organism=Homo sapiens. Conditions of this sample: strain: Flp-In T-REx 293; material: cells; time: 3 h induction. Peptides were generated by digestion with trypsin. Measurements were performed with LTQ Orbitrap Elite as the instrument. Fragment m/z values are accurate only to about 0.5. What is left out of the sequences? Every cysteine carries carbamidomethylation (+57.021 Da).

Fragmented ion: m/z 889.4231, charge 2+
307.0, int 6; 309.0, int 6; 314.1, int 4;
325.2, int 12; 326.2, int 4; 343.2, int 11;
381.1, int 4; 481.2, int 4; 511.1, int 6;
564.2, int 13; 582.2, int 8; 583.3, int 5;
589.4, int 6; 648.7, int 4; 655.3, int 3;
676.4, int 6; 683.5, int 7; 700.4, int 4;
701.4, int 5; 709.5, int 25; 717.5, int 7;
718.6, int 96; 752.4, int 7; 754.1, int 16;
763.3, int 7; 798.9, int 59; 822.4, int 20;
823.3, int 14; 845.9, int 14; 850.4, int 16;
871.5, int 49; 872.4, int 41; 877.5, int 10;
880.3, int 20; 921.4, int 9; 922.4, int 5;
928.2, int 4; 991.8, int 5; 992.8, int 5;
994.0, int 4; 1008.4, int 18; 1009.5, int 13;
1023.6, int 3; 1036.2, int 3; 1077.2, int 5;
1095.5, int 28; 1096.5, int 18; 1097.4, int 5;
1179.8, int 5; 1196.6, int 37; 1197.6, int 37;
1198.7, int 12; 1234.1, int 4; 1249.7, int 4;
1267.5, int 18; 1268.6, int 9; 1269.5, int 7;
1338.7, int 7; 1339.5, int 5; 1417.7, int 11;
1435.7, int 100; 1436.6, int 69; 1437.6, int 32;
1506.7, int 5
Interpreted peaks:
ion	m/z
b4-H2O	325.2
b4	343.2
b6	511.1
b7-H2O	564.2
b7	582.2
y5	589.4
a8	655.3
y6	676.4
y15-H2O++	709.5
y15++	718.6
b9-H2O	752.4
y16++	754.1
y7	763.3
y18++	845.9
y8	850.4
precursor-H2O++	880.3
y9	921.4
y9 iso1	922.4
y10	1008.4
y10 iso1	1009.5
y11	1095.5
y11 iso1	1096.5
y12	1196.6
y13-H2O	1249.7
y13	1267.5
y13 iso1	1268.6
y14	1338.7
y15-H2O	1417.7
y15	1435.7
y15 iso1	1436.6
y16	1506.7
First choice: SPSAPAATSSASSSTSSYK[Label:2H(4)] - near certain
Modified residues: a SILAC label on K19; Formula: C72H112[2H]4N20O32; Calculated mass: 1776.8316 Da; Error: +0.0 ppm; Share of listed intensity explained: 61%; Bond coverage: 13 of 18; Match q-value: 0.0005; Taxon: Homo sapiens; Precursor neutral mass: 1776.832 Da